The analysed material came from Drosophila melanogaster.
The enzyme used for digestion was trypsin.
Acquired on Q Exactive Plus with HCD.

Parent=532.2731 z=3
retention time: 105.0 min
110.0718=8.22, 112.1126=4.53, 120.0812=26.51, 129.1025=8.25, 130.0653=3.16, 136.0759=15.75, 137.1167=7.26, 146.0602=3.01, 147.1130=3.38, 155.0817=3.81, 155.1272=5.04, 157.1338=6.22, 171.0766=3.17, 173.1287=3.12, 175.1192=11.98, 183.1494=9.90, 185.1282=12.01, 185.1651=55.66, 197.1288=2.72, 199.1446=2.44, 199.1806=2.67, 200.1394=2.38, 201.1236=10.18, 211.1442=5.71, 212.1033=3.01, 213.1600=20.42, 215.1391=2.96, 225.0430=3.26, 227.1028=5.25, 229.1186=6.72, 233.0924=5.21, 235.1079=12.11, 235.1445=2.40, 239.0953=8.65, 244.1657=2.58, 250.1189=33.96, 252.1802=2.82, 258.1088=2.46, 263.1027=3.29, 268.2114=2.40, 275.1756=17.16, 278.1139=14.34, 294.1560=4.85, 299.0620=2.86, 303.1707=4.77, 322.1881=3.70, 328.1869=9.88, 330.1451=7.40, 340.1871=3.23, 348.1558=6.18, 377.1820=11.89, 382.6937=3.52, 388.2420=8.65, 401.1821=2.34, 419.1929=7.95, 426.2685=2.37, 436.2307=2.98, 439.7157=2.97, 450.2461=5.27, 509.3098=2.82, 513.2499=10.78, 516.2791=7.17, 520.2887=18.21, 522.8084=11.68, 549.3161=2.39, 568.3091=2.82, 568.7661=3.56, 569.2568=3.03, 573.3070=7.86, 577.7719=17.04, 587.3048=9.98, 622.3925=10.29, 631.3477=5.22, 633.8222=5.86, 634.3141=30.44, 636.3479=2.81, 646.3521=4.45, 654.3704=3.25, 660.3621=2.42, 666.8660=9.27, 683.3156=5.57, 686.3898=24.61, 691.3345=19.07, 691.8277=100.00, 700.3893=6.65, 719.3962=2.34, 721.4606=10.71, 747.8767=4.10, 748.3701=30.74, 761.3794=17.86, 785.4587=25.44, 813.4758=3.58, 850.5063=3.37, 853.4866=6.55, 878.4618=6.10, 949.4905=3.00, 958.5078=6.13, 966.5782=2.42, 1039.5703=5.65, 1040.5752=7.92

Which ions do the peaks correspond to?
120.08 is imm. F, 175.12 is y1, 185.17 is a2, 213.16 is b2, 328.19 is b3, 382.69 is y6++, 388.24 is y3, 439.72 is y7++, 513.25 is y8++, 568.77 is y9-H2O++, 569.26 is y9-NH3++, 577.77 is y9++, 634.31 is y10++, 683.32 is y11-NH3++, 691.83 is y11++, 748.37 is y12++

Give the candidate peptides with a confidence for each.
1. VLDIQ(+0.98)FNFNDGRR	98%

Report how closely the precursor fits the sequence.
Compared with the calculated m/z (532.2706), the error amounts to +4.7 ppm.

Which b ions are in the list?
b2 and b3.